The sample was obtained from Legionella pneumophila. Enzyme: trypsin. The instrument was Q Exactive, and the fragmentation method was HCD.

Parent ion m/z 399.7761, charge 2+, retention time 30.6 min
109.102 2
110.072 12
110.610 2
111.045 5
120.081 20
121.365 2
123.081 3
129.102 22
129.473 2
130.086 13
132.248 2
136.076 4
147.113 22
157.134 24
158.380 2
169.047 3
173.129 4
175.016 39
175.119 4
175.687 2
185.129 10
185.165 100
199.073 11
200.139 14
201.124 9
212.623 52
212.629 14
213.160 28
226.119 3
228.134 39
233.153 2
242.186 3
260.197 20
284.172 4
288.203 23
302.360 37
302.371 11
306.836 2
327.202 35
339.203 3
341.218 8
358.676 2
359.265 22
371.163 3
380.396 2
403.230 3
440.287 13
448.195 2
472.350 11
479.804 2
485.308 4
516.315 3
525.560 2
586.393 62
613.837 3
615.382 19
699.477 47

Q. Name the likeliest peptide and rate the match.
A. VLNIVLK (prob. 0.99)

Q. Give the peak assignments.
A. y1-H2O = 129.102; y1-NH3 = 130.086; y1 = 147.113; a2 = 185.165; LN-CO internal = 200.139; b2 = 213.160; LN internal = 228.134; y2-H2O = 242.186; y2 = 260.197; b3 = 327.202; LNI internal = 341.218; y3 = 359.265; b4 = 440.287; y4 = 472.350; y5 = 586.393; y6 = 699.477

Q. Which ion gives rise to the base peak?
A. Peak at m/z 185.165, assigned a2: the first 2 residues (VL), charge 1+, minus CO.

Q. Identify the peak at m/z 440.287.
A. m/z 440.287 represents b4, namely the first 4 residues (VLNI), charge 1+.